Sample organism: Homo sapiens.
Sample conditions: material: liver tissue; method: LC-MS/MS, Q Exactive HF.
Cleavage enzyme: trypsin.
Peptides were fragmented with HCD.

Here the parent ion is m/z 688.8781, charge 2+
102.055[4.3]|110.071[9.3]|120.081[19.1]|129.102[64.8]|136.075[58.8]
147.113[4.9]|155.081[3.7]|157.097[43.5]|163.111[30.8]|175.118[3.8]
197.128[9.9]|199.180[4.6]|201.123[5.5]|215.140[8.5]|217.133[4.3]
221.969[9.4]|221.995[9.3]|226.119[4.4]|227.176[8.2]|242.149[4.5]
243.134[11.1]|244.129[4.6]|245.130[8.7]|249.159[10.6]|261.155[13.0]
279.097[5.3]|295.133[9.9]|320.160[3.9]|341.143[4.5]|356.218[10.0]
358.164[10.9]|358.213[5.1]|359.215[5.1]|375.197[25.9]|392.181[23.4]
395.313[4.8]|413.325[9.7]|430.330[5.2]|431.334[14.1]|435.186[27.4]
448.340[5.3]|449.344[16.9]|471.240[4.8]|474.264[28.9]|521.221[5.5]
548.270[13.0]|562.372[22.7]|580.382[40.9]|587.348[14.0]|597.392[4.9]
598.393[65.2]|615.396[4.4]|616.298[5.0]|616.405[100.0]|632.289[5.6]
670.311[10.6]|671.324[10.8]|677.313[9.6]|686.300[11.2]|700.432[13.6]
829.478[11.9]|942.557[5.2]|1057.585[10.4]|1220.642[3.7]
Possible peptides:
* (+43.01)-LYDLELIVNNK	99%
PTMs: carbamylation on the N-terminus; Molecular formula: C62H101N15O20; Calculated mass: 1375.7347 Da; Explained intensity: 43%; From protein: Bile acid-CoA:amino acid N-acyltransferase (BAAT, Q14032); Neutral mass: 1375.742 Da
Marked peaks:
102.055[4.3] immonium E|110.071[9.3] ?|120.081[19.1] ?|129.102[64.8] a1|136.075[58.8] immonium Y
147.113[4.9] y1|155.081[3.7] ?|157.097[43.5] b1|163.111[30.8] ?|175.118[3.8] ?
197.128[9.9] ?|199.180[4.6] ?|201.123[5.5] ?|215.140[8.5] ?|217.133[4.3] ?
221.969[9.4] ?|221.995[9.3] ?|226.119[4.4] ?|227.176[8.2] ?|242.149[4.5] ?
243.134[11.1] ?|244.129[4.6] y2-NH3|245.130[8.7] ?|249.159[10.6] ?|261.155[13.0] y2
279.097[5.3] ?|295.133[9.9] ?|320.160[3.9] b2|341.143[4.5] ?|356.218[10.0] LEL internal
358.164[10.9] ?|358.213[5.1] ?|359.215[5.1] ?|375.197[25.9] y3|392.181[23.4] YDL internal
395.313[4.8] ?|413.325[9.7] ?|430.330[5.2] ?|431.334[14.1] ?|435.186[27.4] b3
448.340[5.3] ?|449.344[16.9] ?|471.240[4.8] DLEL internal|474.264[28.9] y4|521.221[5.5] YDLE internal
548.270[13.0] b4|562.372[22.7] ?|580.382[40.9] ?|587.348[14.0] y5|597.392[4.9] ?
598.393[65.2] ?|615.396[4.4] ?|616.298[5.0] ?|616.405[100.0] ?|632.289[5.6] ?
670.311[10.6] ?|671.324[10.8] ?|677.313[9.6] b5|686.300[11.2] ?|700.432[13.6] y6
829.478[11.9] y7|942.557[5.2] y8|1057.585[10.4] y9|1220.642[3.7] y10